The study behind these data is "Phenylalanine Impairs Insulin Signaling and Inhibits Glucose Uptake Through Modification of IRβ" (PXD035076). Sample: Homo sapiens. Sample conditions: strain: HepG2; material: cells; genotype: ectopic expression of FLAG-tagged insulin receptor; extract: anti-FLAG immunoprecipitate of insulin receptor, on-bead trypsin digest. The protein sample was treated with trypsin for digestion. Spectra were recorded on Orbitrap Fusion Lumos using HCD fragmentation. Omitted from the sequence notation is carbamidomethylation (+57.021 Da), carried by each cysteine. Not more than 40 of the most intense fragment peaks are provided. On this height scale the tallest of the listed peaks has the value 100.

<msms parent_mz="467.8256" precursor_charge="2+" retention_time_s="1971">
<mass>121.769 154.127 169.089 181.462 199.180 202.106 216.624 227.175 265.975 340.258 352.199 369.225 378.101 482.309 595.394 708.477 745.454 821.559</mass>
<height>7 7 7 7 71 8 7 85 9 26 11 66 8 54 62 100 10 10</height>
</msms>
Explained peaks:
mz,ion
369.225,y3
482.309,y4
595.394,y5
708.477,y6
821.559,y7
227.175,b2
340.258,b3
352.199,y3-NH3
199.180,a2
Match: LLLLLPPR
Chance of being right: 99%
Bond coverage: 5 of 7 | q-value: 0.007 | Specificity: one end was not made by the enzyme